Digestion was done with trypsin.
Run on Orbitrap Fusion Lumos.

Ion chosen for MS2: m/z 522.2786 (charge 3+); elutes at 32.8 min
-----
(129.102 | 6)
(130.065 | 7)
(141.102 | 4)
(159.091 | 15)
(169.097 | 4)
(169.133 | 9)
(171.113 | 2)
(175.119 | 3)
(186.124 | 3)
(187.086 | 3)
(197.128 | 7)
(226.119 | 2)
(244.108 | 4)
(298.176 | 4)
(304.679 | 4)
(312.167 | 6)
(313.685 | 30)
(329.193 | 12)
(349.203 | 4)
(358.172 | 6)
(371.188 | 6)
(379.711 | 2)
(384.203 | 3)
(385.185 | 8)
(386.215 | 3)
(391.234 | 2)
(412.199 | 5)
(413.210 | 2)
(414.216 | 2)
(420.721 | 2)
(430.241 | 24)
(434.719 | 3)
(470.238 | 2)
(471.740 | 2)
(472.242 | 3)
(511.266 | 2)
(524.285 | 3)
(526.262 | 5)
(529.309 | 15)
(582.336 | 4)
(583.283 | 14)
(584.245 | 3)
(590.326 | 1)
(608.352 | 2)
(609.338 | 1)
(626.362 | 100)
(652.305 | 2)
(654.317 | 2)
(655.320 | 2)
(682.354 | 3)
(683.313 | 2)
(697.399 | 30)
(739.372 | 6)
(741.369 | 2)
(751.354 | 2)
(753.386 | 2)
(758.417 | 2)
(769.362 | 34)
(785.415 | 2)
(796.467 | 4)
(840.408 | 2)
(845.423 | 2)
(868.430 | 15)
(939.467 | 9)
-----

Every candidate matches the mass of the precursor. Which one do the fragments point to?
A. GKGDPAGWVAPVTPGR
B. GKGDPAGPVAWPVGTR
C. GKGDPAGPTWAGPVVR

A. The number of matched b and y ions is 19 for A, 6 for B and 5 for C.

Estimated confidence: 99%
Fragment annotation: 159.091 [imm(W)], 169.097 [b2-NH3], 169.133 [internal PV-CO], 171.113 [internal VA], 175.119 [y1], 186.124 [b2], 197.128 [internal PV], 226.119 [b3-NH3], 244.108 [internal GW], 298.176 [internal PVT], 304.679 [y6-H2O^2], 312.167 [y3-NH3], 313.685 [y6^2], 329.193 [y3], 349.203 [y7^2], 358.172 [b4], 385.185 [b8^2], 412.199 [internal PAGW], 413.210 [y4-NH3], 414.216 [internal AGWV], 430.241 [y4], 434.719 [b9^2], 470.238 [b10^2], 511.266 [internal PAGWV], 526.262 [b6], 529.309 [y5], 583.283 [b7], 608.352 [y6-H2O], 609.338 [y6-NH3], 626.362 [y6], 697.399 [y7], 741.369 [a8], 751.354 [b8-H2O], 769.362 [b8], 796.467 [y8], 868.430 [b9], 939.467 [b10]